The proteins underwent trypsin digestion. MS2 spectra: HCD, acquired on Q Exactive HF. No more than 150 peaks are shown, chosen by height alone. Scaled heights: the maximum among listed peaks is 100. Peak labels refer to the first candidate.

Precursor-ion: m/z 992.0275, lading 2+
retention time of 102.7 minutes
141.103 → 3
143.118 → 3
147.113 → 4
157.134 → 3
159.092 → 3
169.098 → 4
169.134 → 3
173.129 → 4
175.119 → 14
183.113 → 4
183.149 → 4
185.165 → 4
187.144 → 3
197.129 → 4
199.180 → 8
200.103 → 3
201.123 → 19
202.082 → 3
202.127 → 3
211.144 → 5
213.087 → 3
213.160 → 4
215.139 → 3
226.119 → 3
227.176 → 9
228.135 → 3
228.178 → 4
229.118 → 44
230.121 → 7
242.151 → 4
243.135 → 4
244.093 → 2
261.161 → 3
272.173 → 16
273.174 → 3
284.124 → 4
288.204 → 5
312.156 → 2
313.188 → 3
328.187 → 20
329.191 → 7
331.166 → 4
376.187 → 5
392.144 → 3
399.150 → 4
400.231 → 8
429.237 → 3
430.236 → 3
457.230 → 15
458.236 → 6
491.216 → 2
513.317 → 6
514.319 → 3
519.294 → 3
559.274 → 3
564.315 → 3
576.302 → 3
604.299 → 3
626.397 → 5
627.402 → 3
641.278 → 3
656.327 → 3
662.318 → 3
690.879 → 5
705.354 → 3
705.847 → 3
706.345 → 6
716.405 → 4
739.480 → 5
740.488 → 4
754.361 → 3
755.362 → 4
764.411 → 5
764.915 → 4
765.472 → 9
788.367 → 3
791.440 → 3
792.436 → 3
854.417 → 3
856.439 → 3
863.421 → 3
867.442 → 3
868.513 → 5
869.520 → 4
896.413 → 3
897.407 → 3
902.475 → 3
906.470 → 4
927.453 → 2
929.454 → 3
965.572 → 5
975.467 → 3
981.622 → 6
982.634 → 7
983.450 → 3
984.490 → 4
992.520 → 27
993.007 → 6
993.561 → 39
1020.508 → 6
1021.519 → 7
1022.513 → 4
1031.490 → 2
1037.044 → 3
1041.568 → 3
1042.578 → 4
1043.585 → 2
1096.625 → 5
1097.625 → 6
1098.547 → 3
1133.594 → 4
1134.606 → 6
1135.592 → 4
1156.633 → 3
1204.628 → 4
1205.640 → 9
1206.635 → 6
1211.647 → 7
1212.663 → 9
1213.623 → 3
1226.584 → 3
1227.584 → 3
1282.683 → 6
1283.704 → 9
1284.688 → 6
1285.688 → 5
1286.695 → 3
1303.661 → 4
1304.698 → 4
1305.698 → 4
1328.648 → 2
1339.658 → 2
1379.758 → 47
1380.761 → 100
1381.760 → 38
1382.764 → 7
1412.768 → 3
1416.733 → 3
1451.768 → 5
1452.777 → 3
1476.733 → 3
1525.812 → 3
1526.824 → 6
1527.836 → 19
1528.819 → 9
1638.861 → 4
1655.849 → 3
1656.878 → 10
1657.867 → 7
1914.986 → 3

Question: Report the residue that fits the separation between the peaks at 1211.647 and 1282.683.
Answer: Measured gap 71.036 versus residue mass 71.037: a match to alanine (A).

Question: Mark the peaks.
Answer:
mz,ion
175.119,y1
272.173,y2
400.231,y3
513.317,y4
626.397,y5
739.480,y6
868.513,y7
981.622,y8
1096.625,y9
1211.647,y10
1282.683,y11
1379.758,y12
1526.824,y13
1655.849,y14
229.118,b2
328.187,b3
457.230,b4
604.299,b5
1638.861,y14-NH3
1339.658,b12-H2O
201.123,a2
429.237,a4
576.302,a5
284.124,internal PAD
376.187,internal VEF
399.150,internal PADD
641.278,internal PADDLE
202.127,a2 isotope
230.121,b2 isotope
273.174,y2 isotope
329.191,b3 isotope
458.236,b4 isotope
514.319,y4 isotope
627.402,y5 isotope
740.488,y6 isotope
869.520,y7 isotope
1097.625,y9 isotope

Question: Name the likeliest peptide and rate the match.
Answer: DLVEFPADDLELLLQPR
Conf.: 99%